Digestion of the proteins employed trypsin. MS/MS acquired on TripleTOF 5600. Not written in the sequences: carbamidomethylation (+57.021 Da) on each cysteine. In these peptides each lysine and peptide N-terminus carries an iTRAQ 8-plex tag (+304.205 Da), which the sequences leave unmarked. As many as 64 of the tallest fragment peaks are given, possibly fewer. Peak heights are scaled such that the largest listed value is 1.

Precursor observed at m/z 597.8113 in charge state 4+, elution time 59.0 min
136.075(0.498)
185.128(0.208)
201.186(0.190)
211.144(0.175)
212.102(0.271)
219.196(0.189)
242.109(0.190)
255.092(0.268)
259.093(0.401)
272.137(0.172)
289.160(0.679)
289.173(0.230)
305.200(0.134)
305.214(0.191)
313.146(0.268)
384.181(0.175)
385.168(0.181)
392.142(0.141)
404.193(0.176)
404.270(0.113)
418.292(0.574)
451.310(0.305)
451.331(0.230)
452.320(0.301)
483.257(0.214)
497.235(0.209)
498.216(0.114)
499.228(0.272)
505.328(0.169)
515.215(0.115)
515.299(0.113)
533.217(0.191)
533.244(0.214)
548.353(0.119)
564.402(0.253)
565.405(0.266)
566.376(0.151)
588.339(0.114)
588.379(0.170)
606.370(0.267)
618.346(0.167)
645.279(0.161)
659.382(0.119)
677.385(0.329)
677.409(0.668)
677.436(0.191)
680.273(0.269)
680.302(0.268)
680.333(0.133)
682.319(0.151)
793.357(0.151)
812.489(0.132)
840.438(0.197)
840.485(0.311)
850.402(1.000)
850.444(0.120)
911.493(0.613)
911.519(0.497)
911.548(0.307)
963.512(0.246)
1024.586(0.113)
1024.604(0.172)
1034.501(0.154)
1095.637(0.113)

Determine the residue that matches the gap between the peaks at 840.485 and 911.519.
The residue mass of alanine (A) is 71.037, which matches the gap of 71.034.

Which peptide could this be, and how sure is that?
#1 LSTAYAIATGTALGIFEDNR, 99%

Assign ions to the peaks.
289.160 [y2] | 404.193 [y3] | 680.302 [y5] | 850.402 [y7] | 418.292 [b1] | 505.328 [b2] | 606.370 [b3] | 677.409 [b4] | 840.485 [b5] | 911.519 [b6] | 1024.604 [b7] | 1095.637 [b8] | 272.137 [y2-NH3] | 515.215 [y4-H2O] | 392.142 [int(FED)] | 136.075 [imm. Y] | 305.214 [intact tag]

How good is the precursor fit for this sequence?
The m/z calculates to 597.8233, so the error is -20.0 ppm.